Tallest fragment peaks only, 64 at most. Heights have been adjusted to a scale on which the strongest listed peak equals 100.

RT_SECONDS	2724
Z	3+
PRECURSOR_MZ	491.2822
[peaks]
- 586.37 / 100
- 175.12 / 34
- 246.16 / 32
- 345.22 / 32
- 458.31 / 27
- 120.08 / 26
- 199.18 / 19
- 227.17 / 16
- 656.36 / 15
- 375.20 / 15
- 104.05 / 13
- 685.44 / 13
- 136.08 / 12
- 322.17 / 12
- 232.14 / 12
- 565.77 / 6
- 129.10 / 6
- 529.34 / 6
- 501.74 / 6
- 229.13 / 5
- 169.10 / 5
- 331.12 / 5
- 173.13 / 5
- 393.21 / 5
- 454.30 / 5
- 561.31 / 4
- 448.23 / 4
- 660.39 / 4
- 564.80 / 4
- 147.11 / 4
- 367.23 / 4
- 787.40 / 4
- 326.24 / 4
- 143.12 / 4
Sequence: ILVQSDMVGAIIGR
Certainty: 0.99
Precursor error: +1.3 ppm
Intensity explained: 66%
Cleavages seen: 11 of 13
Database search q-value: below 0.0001
Protein match: IGF-II mRNA-binding protein (NEZAVI_LOCUS5128, A0A9P0H3Q6)
Residues: 137-150
Organism: Nezara viridula
Measured neutral mass: 1470.825 Da
Residues whose order the peaks leave open: S5-D6
Ion assignments: 104.05 is M immonium, 175.12 is y1, 199.18 is a2, 227.17 is b2, 232.14 is y2, 326.24 is b3, 331.12 is int QSD, 345.22 is y3, 454.30 is b4, 458.31 is y4, 529.34 is y5, 564.80 is y11-H2O 2+, 586.37 is y6, 656.36 is b6, 685.44 is y7, 787.40 is b7

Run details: Species sampled: Nezara viridula. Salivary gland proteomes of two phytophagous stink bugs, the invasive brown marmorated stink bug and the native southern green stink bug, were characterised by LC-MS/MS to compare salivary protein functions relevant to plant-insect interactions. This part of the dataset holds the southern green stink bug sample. Experimental condition: material: salivary glands; sex and stage: mature female; extract: soluble protein extract, trypsin digest. Enzyme: trypsin. The experiment used Q Exactive Plus as its mass spectrometer.